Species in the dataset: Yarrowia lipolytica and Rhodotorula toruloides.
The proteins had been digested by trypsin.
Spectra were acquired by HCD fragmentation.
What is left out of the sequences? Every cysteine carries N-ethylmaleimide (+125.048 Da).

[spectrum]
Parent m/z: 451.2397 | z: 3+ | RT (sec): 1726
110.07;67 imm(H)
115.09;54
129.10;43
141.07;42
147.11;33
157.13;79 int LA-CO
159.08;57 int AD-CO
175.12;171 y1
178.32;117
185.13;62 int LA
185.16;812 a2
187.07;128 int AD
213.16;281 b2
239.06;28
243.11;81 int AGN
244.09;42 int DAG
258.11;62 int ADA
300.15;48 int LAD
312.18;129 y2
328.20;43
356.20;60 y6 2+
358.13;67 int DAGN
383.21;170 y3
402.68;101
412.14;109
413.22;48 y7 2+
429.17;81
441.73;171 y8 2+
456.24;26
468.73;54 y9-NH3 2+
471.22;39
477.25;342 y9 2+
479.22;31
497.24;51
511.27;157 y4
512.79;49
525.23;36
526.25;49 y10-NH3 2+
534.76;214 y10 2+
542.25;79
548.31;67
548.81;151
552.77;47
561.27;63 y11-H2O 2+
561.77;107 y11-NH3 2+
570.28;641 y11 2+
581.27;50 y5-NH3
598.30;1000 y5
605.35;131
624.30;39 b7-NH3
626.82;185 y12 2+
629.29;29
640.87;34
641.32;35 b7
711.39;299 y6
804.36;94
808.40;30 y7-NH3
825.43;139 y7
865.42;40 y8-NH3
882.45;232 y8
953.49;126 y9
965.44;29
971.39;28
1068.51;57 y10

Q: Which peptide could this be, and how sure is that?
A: VLADAGNISQAHR
Confidence: 99%

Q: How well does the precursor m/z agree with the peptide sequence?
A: Error in ppm: -2.3 (calculated m/z 451.2407).

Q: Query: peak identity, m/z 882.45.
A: The ion at m/z 882.45 is y8, corresponding to the last 8 residues (GNISQAHR), charge 1+.

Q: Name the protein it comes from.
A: Protein transport protein sec16 (FGENESH: predicted gene_6.397, A0A0K3CCZ0, Rhodotorula toruloides), residues 1734 to 1746 (shared; other genes: 1).